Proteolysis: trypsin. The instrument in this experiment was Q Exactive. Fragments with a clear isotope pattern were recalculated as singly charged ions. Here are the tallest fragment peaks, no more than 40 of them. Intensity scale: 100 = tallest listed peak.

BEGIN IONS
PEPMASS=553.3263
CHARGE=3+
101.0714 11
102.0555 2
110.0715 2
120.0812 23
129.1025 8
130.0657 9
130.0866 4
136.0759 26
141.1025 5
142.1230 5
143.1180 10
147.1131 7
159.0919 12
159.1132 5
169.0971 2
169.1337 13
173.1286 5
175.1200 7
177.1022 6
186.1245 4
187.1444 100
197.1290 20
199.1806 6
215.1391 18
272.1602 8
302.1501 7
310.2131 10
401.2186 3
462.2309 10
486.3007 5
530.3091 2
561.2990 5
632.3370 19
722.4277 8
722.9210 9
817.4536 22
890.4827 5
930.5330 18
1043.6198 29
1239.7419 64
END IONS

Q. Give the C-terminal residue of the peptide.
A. The residue is lysine (K).

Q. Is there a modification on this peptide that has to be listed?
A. Yes. The peptide carries the following: carbamidomethylation on K9.

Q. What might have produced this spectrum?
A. TIGFPVLIK[Carbamidomethyl]AVSGGGGK
Assignment confidence: highly likely, 90%

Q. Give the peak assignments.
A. 187.1444 is a2, 1239.7419 is y13, 1043.6198 is y11, 120.0812 is Imm-F, 817.4536 is y9, 197.1290 is b2-H2O, 632.3370 is y8, 215.1391 is b2, 930.5330 is y10, 462.2309 is y6, 310.2131 is internal PVL, 129.1025 is y1-H2O, 272.1602 is b3, 147.1131 is y1, 302.1501 is internal GFP, 561.2990 is y7, 130.0866 is y1-NH3, 186.1245 is y2-H2O, 401.2186 is b4-H2O